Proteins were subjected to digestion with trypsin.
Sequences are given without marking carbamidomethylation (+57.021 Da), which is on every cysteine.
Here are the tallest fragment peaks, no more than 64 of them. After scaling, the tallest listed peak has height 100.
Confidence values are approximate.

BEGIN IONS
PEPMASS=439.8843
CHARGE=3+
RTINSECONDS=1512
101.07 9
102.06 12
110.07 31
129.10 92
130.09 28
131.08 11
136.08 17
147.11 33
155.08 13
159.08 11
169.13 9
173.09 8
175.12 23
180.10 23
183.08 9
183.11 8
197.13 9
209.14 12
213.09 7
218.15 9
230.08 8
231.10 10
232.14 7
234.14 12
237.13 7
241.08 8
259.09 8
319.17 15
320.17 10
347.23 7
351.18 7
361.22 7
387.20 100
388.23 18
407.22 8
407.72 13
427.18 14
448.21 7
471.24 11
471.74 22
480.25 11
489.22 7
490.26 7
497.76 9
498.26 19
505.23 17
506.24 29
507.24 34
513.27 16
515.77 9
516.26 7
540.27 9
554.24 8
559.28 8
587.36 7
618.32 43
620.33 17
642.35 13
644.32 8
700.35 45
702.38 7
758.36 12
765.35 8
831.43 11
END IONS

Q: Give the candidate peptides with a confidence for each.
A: EASAQEDAKGVGR (confidence 99%)

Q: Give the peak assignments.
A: 175.12 y1+; 232.14 y2+; 388.23 y4+; 587.36 y6+; 702.38 y7+; 831.43 y8+; 480.25 y9++; 515.77 y10++; 559.28 y11++; 407.22 y8-H2O++; 471.24 y9-H2O++; 471.74 y9-NH3++; 183.08 b2-H2O+; 102.06 a1+; 173.09 a2+; 101.07 Q immonium

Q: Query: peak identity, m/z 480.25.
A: At m/z 480.25 the ion is y9++, which denotes the last 9 residues (QEDAKGVGR), charge 2+.

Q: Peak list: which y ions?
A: y1, y2, y4, y6, y7, y8, y9, y10 and y11.